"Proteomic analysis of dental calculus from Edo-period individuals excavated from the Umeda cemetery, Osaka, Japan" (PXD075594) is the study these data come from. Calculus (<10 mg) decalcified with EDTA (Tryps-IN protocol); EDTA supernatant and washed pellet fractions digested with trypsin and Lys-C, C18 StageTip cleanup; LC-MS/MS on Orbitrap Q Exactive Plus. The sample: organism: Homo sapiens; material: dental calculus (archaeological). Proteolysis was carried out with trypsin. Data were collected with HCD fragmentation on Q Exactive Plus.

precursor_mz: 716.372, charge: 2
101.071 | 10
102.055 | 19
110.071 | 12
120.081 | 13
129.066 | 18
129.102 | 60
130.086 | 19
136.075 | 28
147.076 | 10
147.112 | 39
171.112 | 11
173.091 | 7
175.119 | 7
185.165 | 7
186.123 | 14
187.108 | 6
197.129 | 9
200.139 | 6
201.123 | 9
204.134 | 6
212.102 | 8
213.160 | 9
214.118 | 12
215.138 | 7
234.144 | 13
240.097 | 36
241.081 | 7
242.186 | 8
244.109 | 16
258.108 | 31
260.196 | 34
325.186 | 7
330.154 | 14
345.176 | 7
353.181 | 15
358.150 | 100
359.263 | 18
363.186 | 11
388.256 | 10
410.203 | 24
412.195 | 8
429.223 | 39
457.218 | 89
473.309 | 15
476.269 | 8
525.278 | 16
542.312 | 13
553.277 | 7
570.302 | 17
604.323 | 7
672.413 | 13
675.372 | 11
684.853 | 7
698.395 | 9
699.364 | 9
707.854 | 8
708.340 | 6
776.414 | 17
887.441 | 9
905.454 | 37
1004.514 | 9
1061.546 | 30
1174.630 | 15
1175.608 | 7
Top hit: EQLGVETAQIESK
Certainty: confident
Other possibilities: nothing close
Modifications: none
Formula: C60H102N16O24
Share of listed intensity explained: 40%
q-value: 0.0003
Peak assignments: 129.102 is y1-H2O, 147.112 is y1, 905.454 is y8, 240.097 is b2-H2O, 258.108 is b2, 1061.546 is y10, 410.203 is b4-H2O, 102.055 is a1, 130.086 is y1-NH3, 776.414 is y7, 1174.630 is y11, 353.181 is b3-H2O, 234.144 is y2, 363.186 is y3, 675.372 is y6, 101.071 is imm. Q, 887.441 is y8-H2O, 1004.514 is y9, 476.269 is y4, 707.854 is precursor-NH3 2+, 241.081 is b2-NH3, 345.176 is y3-H2O, 604.323 is y5